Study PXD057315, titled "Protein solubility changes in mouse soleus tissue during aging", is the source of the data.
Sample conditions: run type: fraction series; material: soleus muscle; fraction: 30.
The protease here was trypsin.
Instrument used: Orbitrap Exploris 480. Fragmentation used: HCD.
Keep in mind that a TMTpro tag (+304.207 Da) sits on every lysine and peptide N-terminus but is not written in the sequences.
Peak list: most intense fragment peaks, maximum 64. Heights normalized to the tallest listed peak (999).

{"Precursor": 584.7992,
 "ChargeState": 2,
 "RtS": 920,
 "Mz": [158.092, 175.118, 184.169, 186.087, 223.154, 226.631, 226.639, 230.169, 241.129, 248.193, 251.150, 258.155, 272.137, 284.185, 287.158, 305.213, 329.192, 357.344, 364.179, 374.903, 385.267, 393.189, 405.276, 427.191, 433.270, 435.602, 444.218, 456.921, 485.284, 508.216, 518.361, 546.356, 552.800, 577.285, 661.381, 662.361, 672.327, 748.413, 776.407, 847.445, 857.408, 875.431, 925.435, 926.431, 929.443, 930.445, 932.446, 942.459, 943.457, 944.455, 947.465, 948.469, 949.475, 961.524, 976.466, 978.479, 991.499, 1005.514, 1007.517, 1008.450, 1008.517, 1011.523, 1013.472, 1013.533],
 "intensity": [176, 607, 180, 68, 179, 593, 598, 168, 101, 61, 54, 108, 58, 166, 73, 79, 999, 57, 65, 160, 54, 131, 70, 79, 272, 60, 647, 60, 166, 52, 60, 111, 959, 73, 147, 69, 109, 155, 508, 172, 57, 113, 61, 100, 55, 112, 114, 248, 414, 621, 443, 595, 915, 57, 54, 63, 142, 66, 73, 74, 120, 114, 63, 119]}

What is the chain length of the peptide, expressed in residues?
The peptide is 7 residues long.

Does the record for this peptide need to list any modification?
Yep: oxidation on M6.

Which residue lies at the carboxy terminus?
The residue is arginine (R).

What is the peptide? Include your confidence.
#1 QIDDAM(ox)R - confident

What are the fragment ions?
175.118 y1; 393.189 y3; 508.216 y4; 433.270 b1; 546.356 b2; 661.381 b3; 776.407 b4; 847.445 b5; 158.092 y1-NH3; 258.155 y2-CH4SO; 329.192 y3-CH4SO; 444.218 y4-CH4SO; 672.327 y6-CH4SO; 976.466 b6-H2O; 405.276 a1; 518.361 a2; 748.413 a4; 552.800 precursor-CH4SO²⁺; 305.213 intact tag

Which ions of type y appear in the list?
y1, y3 and y4.

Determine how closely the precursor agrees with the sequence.
The error is -3.4 ppm relative to the theoretical m/z of 584.8012.

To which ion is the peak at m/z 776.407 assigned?
m/z 776.407, ion b4, the first 4 residues (QIDD), charge 1+.